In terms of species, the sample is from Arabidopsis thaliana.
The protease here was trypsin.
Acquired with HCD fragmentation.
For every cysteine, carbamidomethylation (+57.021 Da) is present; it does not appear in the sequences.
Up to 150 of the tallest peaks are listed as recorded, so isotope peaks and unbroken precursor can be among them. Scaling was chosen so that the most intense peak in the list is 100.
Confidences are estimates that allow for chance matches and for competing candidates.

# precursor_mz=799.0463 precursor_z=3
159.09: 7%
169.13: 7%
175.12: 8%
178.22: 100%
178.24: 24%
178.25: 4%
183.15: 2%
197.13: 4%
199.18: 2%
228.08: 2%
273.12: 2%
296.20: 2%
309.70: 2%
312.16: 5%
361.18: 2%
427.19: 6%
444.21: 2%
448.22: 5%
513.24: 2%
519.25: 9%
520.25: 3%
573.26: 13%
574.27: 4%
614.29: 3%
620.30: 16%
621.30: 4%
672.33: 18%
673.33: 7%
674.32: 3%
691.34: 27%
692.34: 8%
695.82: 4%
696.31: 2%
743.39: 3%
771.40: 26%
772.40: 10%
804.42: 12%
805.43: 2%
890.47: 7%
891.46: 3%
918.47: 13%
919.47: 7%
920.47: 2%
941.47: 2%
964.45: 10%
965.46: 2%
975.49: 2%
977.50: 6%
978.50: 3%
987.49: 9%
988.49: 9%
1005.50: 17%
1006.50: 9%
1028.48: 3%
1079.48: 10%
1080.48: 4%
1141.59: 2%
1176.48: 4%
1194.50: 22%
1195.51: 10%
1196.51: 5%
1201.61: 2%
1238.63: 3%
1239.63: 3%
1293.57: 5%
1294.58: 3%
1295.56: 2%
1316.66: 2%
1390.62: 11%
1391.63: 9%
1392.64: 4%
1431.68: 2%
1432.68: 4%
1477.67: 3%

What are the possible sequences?
ERATDVVFSPVDDCLATASADR (0.98)

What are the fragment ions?
m/z 175.12: y1
m/z 361.18: y3
m/z 448.22: y4
m/z 519.25: y5
m/z 620.30: y6
m/z 691.34: y7
m/z 804.42: y8
m/z 964.45: y9
m/z 1079.48: y10
m/z 1194.50: y11
m/z 1293.57: y12
m/z 1390.62: y13
m/z 695.82: y13++
m/z 1477.67: y14
m/z 573.26: b5
m/z 672.33: b6
m/z 771.40: b7
m/z 918.47: b8
m/z 1005.50: b9
m/z 1201.61: b11
m/z 1316.66: b12
m/z 1431.68: b13
m/z 273.12: y2-NH3
m/z 1176.48: y11-H2O
m/z 987.49: b9-H2O
m/z 890.47: a8
m/z 977.50: a9
m/z 169.13: internal-PV-CO
m/z 197.13: internal-PV
m/z 312.16: internal-PVD
m/z 520.25: y5 iso1
m/z 574.27: b5 iso1
m/z 621.30: y6 iso1
m/z 673.33: b6 iso1
m/z 692.34: y7 iso1
m/z 772.40: b7 iso1
m/z 805.43: y8 iso1
m/z 919.47: b8 iso1
m/z 920.47: b8 iso2
m/z 965.46: y9 iso1
m/z 978.50: a9 iso1
m/z 988.49: b9-H2O iso1
m/z 1006.50: b9 iso1
m/z 1080.48: y10 iso1
m/z 1195.51: y11 iso1
m/z 1196.51: y11 iso2
m/z 1391.63: y13 iso1
m/z 1392.64: y13 iso2

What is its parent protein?
U4/U6 small nuclear ribonucleoprotein PRP4-like protein (LIS, O22212), residues 299 to 320; it is shared, with other genes numbering 1.

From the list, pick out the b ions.
b5, b6, b7, b8, b9, b11, b12 and b13.

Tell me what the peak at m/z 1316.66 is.
Ion: b12. m/z: 1316.66. Corresponds to the first 12 residues (ERATDVVFSPVD), charge 1+.

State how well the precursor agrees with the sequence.
Error in ppm: +2.1 (calculated m/z 799.0447).